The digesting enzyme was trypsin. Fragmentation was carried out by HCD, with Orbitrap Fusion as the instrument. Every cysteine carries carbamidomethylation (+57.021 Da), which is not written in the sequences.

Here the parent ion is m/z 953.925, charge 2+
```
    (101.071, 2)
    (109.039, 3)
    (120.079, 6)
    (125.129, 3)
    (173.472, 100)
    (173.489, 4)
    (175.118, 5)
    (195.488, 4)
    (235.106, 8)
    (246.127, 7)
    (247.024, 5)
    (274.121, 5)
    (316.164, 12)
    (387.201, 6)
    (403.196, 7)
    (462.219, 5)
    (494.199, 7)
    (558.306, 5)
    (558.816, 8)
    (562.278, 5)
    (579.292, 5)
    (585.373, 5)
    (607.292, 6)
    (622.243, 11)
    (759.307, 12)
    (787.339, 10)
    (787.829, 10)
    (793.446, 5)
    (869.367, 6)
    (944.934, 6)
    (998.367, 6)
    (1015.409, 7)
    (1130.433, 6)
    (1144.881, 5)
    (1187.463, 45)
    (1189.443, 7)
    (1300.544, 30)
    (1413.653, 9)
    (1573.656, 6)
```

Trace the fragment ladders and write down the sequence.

Precursor m/z = 953.925, charge = 2+, neutral mass = 1905.835 Da.

Series: y; read from: C-terminus; start: water plus a proton (19.018):
y(n) 462.219: +443.201 = an unread stretch
y(n) 622.243: +160.024 = C(+57.02)
y(n) 759.307: +137.064 = H
y(n) 1015.409: +256.102 = tentatively Q + Q
y(n) 1130.433: +115.024 = D
y(n) 1187.463: +57.030 = G
y(n) 1300.544: +113.081 = L/I
y(n) 1573.656: +273.112 = a gap, perhaps C(+57.02) + L/I, or S + W
From the final y ion to the whole peptide (MH+): 333.19 = an unread stretch

From a start of one proton (1.007), the b ions read from the N-terminal end:
b2 235.106: +234.099 = a gap, perhaps A + Y, or F + S, or H + P
b4 494.199: +259.093 = a gap, perhaps C(+57.02) + V, or M + Q
b5 607.292: +113.093 = L/I

The complement of y 1573.656 lies 99.09 from b 235.106: V
The complement of y 1573.656 lies 160.01 from b 494.199: C(+57.02)

Sequence with mass gaps: {234.099}VCLLGD{256.102}HC{443.201}. L stands for leucine or isoleucine, which have the same mass.

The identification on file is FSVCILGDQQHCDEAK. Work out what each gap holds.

- FS: calculated 234.100, observed 234.099
- QQ: calculated 256.117, observed 256.102
- DEAK: calculated 443.202, observed 443.201
The whole peptide comes to 1905.835 Da, against 1905.835 measured.

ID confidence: confident
Fragment annotation: 101.071 imm(Q), 120.079 imm(F), 235.106 b2, 246.127 internal-CI-CO, 274.121 internal-CI, 316.164 b3-H2O, 387.201 internal-CIL, 462.219 y4, 494.199 b4, 579.292 a5, 607.292 b5, 622.243 y5, 759.307 y6, 787.339 y13²⁺, 869.367 y7-H2O, 944.934 p-H2O²⁺, 1015.409 y8, 1130.433 y9, 1187.463 y10, 1300.544 y11, 1413.653 y12, 1573.656 y13